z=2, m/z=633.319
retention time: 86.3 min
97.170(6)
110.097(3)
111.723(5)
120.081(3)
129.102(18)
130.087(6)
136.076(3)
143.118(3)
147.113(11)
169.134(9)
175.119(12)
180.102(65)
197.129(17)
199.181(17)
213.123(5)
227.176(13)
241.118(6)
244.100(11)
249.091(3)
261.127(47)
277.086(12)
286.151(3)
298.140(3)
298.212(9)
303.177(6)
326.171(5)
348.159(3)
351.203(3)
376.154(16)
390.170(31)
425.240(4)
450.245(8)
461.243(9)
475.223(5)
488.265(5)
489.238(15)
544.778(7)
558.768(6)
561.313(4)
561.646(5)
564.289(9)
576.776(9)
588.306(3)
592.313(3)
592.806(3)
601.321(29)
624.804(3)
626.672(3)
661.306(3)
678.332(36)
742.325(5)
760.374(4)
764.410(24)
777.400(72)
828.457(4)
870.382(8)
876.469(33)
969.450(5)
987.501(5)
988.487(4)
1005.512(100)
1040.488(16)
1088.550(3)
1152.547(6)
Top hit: IM(+15.99)EVVNNFQR
Chance of being right: 99%
Runners-up: none
Mods: oxidation on M2; Molecular formula: C54H88N16O17S; Bonds covered: 9 of 9; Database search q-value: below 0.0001; Neutral mass: 1264.623 Da; Residues whose order the peaks leave open: none
Assigned peaks: immonium F (120.081), y1 (175.119), b2-CH4SO (197.129), int(M(+15.99)E-CO) (249.091), b2 (261.127), int(M(+15.99)E) (277.086), y2-NH3 (286.151), y2 (303.177), b3-CH4SO (326.171), int(M(+15.99)EV) (376.154), b3 (390.170), b4-CH4SO (425.240), y3 (450.245), a4 (461.243), int(M(+15.99)EVV) (475.223), b4 (489.238), y9-CH4SO(2+) (544.778), y4 (564.289), y9(2+) (576.776), b5 (588.306), precursor-CH4SO(2+) (601.321), precursor-NH3(2+) (624.804), y5-NH3 (661.306), y5 (678.332), y6-NH3 (760.374), y6 (777.400), y7 (876.469), y8-H2O (987.501), y8-NH3 (988.487), y8 (1005.512), y9-CH4SO (1088.550), y9 (1152.547)
Looks chimeric with: ILAVQSDEYTK (2+), giving y1 (147.113), b2 (227.176), b3 (298.212), y6 (742.325), y7 (870.382), y8 (969.450), y9 (1040.488)

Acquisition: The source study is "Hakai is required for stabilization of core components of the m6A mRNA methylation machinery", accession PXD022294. The analysed material came from Drosophila melanogaster. Conditions of this sample: strain: S2R+; material: cells; genotype: control knockdown (lacZ dsRNA). Cleavage enzyme: trypsin. Acquired on Q Exactive Plus with HCD.